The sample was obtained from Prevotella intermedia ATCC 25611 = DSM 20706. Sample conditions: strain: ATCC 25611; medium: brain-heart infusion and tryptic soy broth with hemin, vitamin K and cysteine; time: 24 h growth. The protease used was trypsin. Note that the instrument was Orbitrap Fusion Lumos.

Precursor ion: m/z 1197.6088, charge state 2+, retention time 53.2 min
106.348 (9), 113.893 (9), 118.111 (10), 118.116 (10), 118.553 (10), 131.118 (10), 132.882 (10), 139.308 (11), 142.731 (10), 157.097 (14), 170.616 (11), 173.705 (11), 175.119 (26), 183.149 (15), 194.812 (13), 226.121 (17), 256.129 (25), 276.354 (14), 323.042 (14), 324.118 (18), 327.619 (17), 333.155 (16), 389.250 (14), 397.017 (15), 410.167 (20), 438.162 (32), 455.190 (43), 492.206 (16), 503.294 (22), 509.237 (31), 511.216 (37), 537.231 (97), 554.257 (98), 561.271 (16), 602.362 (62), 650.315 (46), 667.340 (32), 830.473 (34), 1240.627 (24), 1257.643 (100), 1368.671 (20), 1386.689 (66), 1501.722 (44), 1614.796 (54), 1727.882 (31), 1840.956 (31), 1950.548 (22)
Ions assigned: 175.119 [y1]; 256.129 [a2]; 324.118 [b3-NH3]; 389.250 [y3]; 438.162 [b4-NH3]; 455.190 [b4]; 503.294 [y4]; 537.231 [b5-NH3]; 554.257 [b5]; 602.362 [y5]; 650.315 [b6-NH3]; 667.340 [b6]; 830.473 [y7]; 1240.627 [y11-NH3]; 1257.643 [y11]; 1368.671 [y12-H2O]; 1386.689 [y12]; 1501.722 [y13]; 1614.796 [y14]; 1727.882 [y15]; 1840.956 [y16]
Match: [Delta:H(2)C(2)]-QEGNVLLLDEPTNDIDVNTLR - 75% / none of these - 25%